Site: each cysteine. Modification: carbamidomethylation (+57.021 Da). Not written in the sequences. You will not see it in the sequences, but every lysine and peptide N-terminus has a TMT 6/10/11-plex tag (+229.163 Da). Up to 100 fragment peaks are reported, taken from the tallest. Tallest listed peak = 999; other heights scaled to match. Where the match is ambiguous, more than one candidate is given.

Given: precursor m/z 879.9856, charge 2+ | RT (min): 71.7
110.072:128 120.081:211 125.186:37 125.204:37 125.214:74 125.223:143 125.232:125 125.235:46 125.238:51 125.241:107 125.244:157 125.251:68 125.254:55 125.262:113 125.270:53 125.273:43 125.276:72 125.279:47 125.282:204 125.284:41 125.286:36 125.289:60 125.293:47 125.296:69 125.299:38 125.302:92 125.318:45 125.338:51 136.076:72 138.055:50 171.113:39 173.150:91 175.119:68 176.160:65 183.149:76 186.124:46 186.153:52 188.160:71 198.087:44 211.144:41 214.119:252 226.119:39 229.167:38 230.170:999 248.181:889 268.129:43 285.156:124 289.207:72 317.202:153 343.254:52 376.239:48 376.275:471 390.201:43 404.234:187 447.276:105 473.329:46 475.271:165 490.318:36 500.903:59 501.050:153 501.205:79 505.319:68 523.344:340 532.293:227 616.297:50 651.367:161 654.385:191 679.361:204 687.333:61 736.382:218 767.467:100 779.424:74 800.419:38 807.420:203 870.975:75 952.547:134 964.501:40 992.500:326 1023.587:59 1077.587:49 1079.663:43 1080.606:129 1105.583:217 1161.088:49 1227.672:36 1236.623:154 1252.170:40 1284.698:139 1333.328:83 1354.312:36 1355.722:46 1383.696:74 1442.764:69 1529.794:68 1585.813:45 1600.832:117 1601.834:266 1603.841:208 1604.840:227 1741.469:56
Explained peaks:
230.170 tag ion
376.275 y_1
523.344 y_2
992.500 b_9
532.293 b_4
736.382 b_6
1105.583 b_10
120.081 immonium F
679.361 b_5
807.420 b_7
654.385 y_3
404.234 b_2
475.271 b_3
651.367 a_5
1236.623 b_11
317.202 b_1
1284.698 y_10
952.547 y_6
1080.606 y_8
447.276 a_3
767.467 y_4
870.975 prec-H2O++
779.424 a_7
1383.696 b_12
289.207 a_1
1442.764 y_12
1023.587 y_7
1077.587 a_10
376.239 a_2
1355.722 y_11
964.501 a_9
1227.672 y_9
Peptide candidates:
  SSAGFGAANLMFK, probability 0.99
Formula: C74[13C]8H129N17[15N]2O21S | Error: +1.5 ppm | Backbone bonds with an ion: 11 of 12 | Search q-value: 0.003 | Observed mass: 1757.957 Da | Order not fixed by the main ion series: A8-N9

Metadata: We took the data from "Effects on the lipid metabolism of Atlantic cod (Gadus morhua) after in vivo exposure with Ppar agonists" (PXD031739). Material from Gadus morhua was analysed. Sample details: material: liver. Digestion of the proteins employed trypsin. Tandem mass spectra were obtained on Q Exactive by means of HCD fragmentation.